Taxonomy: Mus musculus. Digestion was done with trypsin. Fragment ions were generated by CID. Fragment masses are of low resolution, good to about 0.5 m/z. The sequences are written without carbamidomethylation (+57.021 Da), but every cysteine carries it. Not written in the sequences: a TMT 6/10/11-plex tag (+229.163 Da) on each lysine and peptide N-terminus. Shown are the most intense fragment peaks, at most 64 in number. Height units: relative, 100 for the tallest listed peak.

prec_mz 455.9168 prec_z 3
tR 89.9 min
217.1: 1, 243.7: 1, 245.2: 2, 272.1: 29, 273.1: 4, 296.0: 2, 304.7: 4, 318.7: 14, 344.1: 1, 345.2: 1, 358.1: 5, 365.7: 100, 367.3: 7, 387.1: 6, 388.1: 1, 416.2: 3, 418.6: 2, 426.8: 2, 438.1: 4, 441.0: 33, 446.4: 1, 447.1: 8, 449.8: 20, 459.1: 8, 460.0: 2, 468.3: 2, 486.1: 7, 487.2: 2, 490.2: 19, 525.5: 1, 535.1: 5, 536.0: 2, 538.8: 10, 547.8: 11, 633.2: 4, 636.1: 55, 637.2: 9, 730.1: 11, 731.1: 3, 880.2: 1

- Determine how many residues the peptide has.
  A total of 10 residues.

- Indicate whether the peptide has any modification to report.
  No modification to report.

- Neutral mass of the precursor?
  It is 1364.729 Da, since (m/z − 1.00728) × 3 gives that value.

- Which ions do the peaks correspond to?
  272.1 y2 +PR, 387.1 y3 +D, 486.1 y4 +V, 633.2 y5 +F, 730.1 y6 +P, 365.7 y6++, 416.2 y7++ +T, 535.1 b3 +ASF, 636.1 b4 +T, 318.7 b4++, 367.3 b5++ +P, 441.0 b6++ +F, 547.8 b8++ +VD, 358.1 b5-H2O++, 538.8 b8-H2O++, 490.2 b7++ or y8++, 449.8 parent-H2O+++, 487.2 y4 isotope, 536.0 b3 isotope, 637.2 b4 isotope, 731.1 y6 isotope

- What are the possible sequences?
  ASFTPFVDPR, 0.99

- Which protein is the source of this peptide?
  Traf2 and NCK-interacting protein kinase (Tnik, P83510), residues 934 to 943.

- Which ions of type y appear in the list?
  y2, y3, y4, y5, y6 and y7.

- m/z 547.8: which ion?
  m/z 547.8 is identified as b8++, representing the first 8 residues (ASFTPFVD), charge 2+.